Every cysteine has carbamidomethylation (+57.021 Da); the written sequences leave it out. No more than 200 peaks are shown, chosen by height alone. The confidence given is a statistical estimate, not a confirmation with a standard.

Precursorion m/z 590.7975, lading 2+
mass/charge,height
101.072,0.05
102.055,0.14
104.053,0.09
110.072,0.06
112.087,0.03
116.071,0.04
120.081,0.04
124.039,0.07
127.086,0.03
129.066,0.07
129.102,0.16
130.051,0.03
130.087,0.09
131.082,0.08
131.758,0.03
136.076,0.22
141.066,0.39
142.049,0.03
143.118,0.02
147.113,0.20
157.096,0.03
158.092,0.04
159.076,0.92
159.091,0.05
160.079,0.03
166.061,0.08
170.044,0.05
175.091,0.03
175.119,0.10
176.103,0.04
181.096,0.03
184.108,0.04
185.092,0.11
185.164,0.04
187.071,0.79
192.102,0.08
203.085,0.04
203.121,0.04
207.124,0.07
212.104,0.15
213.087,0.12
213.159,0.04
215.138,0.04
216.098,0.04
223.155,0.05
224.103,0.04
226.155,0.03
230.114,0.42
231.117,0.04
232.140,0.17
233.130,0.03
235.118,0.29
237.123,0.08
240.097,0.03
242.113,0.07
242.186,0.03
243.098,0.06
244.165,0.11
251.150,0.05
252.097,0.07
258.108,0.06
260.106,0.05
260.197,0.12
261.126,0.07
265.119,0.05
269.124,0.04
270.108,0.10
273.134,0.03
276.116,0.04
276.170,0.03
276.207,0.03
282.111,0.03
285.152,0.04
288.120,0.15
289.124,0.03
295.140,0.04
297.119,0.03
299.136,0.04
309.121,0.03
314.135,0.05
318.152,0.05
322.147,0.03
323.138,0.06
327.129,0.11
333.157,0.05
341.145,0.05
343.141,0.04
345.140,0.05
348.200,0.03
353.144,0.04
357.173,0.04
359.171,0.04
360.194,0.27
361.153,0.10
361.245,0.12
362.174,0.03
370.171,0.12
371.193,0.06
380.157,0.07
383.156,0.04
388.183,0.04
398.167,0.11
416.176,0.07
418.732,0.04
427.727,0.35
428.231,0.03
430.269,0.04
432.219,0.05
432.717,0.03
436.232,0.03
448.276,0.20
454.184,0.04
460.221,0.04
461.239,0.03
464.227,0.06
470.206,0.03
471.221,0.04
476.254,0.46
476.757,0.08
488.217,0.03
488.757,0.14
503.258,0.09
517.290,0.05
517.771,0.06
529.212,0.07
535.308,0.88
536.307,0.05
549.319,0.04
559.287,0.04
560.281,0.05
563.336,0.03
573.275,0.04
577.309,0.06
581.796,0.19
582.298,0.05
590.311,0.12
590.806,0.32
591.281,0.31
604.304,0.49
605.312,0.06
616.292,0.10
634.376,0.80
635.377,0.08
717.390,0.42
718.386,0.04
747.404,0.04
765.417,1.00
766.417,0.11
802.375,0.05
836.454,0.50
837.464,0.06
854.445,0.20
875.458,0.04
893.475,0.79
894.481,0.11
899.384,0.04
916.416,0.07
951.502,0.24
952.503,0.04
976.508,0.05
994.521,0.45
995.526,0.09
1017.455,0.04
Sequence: GETGAMVSSTLK 0.99
Modifications: none
Monoisotopic mass: 1179.5805 Da
Mass error: -0.1 ppm
Share of listed intensity explained: 54%
Backbone bonds with an ion: 10 of 11
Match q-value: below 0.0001
Protein match: Ryanodine receptor 1 (Ryr1, E9PZQ0)
Residues: 3791-3802
Measured neutral mass: 1179.580 Da
Peak labels:
101.072: int GA-CO
102.055: immonium E
104.053: immonium M
129.066: int GA
129.102: y1-H2O
130.087: y1-NH3
147.113: y1
159.076: a2
160.079: a2 isotope
175.091: int AM-CO
187.071: b2
203.085: int AM
203.121: int MV-CO
212.104: int TGA-H2O
215.138: int TL
230.114: int TGA
231.117: int MV
242.186: y2-H2O
258.108: int SST-H2O
260.106: int GAM
260.197: y2
270.108: b3-H2O
276.116: int SST
288.120: b3
289.124: b3 isotope
327.129: b4-H2O
345.140: b4
361.153: int TGAM
361.245: y3
388.183: a5
398.167: b5-H2O
416.176: b5
418.732: y8 2+
430.269: y4-H2O
448.276: y4
488.757: y10-H2O 2+
529.212: b6-H2O
535.308: y5
536.307: y5 isotope
581.796: parent-H2O 2+
582.298: parent-H2O 2+ isotope
634.376: y6
635.377: y6 isotope
747.404: y7-H2O
765.417: y7
766.417: y7 isotope
836.454: y8
837.464: y8 isotope
875.458: y9-H2O
893.475: y9
894.481: y9 isotope
976.508: y10-H2O
994.521: y10
995.526: y10 isotope

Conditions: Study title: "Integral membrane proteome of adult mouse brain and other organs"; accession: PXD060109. The origin of the sample is Mus musculus. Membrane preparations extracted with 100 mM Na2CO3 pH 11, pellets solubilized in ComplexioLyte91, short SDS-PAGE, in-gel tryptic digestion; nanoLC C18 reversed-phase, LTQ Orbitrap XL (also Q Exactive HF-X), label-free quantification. Recorded for this sample: genotype: wild type; material: skeletal muscle; extract: integral membrane fraction (carbonate-extracted); time: adult. The protease here was trypsin.